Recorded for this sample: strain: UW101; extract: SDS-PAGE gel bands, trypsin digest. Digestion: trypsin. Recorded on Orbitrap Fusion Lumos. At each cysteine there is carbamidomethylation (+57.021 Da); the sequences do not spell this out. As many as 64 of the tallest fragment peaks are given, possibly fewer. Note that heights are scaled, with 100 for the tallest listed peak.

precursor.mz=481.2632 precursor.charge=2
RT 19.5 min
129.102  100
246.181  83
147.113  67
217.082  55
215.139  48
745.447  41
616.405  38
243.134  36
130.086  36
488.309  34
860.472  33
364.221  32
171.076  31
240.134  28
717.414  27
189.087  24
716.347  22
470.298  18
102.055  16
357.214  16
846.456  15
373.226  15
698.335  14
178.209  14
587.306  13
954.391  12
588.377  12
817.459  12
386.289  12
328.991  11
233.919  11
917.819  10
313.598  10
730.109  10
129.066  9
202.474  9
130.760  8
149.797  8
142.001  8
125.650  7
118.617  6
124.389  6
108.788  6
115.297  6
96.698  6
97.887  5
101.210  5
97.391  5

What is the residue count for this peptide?
A total of 8 residues.

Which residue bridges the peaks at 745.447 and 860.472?
Subtraction gives 115.025, which matches the residue mass of aspartate (D) (115.027).

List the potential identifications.
TDEKLEVK, probability 0.99

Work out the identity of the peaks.
102.055: imm. E, 129.102: y1-H2O, 130.086: y1-NH3, 147.113: y1, 189.087: a2, 215.139: internal-LE-CO, 217.082: b2, 243.134: internal-LE, 246.181: y2, 357.214: y3-H2O, 364.221: y6-H2O++, 373.226: y6++, 470.298: y4-H2O, 488.309: y4, 587.306: b5, 616.405: y5, 698.335: b6-H2O, 716.347: b6, 745.447: y6, 860.472: y7

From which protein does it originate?
RagB/SusD domain protein (Fjoh_1561, A5FJL9), residues 24 to 31.